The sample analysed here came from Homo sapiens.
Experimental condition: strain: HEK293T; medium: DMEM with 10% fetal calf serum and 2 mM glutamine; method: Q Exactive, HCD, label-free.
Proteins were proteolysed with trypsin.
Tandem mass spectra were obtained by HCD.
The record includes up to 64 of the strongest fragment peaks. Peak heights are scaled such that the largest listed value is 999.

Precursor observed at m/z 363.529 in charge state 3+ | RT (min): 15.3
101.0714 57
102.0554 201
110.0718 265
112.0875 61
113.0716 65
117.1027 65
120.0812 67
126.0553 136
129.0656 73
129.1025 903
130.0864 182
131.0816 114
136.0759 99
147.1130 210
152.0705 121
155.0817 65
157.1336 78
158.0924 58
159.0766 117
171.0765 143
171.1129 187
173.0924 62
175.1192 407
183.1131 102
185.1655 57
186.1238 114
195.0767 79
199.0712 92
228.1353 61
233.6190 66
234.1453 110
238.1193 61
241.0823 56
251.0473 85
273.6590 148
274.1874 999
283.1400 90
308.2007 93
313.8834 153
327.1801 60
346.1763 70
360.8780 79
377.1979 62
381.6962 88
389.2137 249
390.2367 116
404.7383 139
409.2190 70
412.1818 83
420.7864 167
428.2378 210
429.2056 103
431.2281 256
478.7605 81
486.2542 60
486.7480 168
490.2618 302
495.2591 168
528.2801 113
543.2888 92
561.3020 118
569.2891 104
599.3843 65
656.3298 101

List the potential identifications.
NGKEVATDVR
Confidence in the match: 0.99
Alternatives: none in contention

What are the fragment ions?
imm(E): 102.0554
imm(R-NH3): 112.0875
y1-NH3: 158.0924
y1: 175.1192
y2: 274.1874
b3-NH3: 283.1400
y3: 389.2137
b4-NH3: 412.1818
b4: 429.2056
y9-H2O 2+: 478.7605
y4: 490.2618
b5: 528.2801
y5-H2O: 543.2888
y5: 561.3020

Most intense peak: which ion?
The signal at m/z 274.1874 corresponds to y2, namely the last 2 residues (VR), charge 1+.